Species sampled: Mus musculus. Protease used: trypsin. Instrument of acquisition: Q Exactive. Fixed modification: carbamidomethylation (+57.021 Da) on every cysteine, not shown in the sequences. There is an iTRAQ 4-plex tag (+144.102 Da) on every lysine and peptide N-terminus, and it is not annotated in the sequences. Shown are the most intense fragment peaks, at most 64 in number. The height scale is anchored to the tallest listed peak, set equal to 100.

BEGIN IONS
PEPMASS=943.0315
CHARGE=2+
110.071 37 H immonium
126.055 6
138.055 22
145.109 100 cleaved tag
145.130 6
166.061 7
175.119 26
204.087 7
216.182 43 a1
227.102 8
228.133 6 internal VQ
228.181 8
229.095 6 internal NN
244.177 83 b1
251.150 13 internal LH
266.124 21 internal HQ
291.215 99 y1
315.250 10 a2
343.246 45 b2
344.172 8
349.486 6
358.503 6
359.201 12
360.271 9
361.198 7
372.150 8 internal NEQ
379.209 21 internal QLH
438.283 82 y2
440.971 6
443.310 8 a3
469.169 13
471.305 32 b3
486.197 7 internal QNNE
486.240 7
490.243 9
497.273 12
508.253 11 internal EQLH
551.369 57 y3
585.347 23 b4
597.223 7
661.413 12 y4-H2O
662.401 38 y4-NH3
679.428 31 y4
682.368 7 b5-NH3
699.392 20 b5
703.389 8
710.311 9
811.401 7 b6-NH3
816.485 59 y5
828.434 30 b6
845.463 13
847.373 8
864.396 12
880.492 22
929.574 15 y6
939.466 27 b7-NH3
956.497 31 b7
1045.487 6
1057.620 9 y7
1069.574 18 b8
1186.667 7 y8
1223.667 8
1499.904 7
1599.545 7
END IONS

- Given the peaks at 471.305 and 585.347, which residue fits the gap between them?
  The gap is 114.042, which matches asparagine (N), residue mass 114.043.

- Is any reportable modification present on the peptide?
  None to report.

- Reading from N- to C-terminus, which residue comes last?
  Lysine [K].

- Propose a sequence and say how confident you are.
  VVQNNEQLHQLFK
Match probability: 99%

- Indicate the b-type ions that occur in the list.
  b1, b2, b3, b4, b5, b6, b7 and b8.